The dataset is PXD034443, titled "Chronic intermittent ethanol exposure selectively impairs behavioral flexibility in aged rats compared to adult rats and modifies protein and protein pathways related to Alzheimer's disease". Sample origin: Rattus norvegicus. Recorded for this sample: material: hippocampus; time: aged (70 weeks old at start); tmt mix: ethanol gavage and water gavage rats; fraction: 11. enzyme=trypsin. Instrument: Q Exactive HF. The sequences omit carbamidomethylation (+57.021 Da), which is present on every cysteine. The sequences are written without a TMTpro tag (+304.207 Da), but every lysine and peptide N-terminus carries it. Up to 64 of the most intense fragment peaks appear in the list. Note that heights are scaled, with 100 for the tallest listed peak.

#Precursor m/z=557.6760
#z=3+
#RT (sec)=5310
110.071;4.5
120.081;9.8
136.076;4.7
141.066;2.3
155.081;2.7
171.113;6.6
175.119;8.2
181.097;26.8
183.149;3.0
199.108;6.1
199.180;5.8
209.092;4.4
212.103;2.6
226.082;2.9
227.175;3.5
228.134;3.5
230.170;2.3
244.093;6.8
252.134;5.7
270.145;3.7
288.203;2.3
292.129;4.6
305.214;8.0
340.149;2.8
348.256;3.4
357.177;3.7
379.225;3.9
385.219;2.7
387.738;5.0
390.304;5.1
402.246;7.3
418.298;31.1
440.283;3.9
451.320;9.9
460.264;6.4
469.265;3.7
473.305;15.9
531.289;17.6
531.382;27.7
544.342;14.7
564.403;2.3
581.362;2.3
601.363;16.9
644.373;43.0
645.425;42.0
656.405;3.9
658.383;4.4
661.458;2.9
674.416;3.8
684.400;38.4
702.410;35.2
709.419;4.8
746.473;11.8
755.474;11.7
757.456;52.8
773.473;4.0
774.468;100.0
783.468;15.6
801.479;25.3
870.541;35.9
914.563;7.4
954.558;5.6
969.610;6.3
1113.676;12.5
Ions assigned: 175.119 y1 +R | 288.203 y2 +L | 402.246 y3 +N | 531.289 y4 +E | 644.373 y5 +L | 757.456 y6 +L | 870.541 y7 +I | 969.610 y8 +V | 473.305 b2 +PA | 544.342 b3 +A | 601.363 b4 +G | 702.410 b5 +T | 801.479 b6 +V | 914.563 b7 +I | 385.219 y3-17 | 684.400 b5-18 | 783.468 b6-18 | 674.416 a5 | 199.180 internal IL-28 | 226.082 internal EN-18 | 227.175 internal IL | 228.134 internal NL | 244.093 internal EN | 357.177 internal LEN | 305.214 cleaved tag
Putative peptide: PAAGTVILLENLR (confidence 0.99)
Elemental formula: C69[13C]7H132N18[15N]2O21 | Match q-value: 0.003 | Organism: Rattus norvegicus | Termini: one end was not made by the enzyme | Order not shown by the fragments: P1-A2